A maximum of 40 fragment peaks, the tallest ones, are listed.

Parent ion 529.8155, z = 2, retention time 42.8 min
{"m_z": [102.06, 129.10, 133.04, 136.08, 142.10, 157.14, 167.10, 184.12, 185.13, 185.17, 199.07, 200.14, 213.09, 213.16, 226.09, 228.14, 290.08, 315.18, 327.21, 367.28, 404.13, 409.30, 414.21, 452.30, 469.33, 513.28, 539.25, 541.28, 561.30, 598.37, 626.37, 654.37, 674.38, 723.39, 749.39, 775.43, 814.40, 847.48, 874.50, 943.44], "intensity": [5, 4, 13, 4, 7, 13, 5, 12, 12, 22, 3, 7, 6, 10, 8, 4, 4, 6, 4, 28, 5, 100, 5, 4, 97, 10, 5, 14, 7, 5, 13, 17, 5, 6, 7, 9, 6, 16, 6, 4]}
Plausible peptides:
- ALVTIN(+0.98)EVAK 80%
- something unlisted 20%
Neutral mass: 1057.616 Da
Matched peaks: 157.14 [a(2)], 185.13 [b(2)], 775.43 [y(7)], 561.30 [y(5)], 200.14 [y(2)-H2O], 874.50 [y(8)], 102.06 [imm E], 674.38 [y(6)], 129.10 [y(1)-H2O]

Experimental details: Recorded for this sample: material: bacterial cells; medium: meat simulation medium; time: exponential growth phase. Digest: trypsin. Data were collected with HCD fragmentation on Q Exactive HF-X.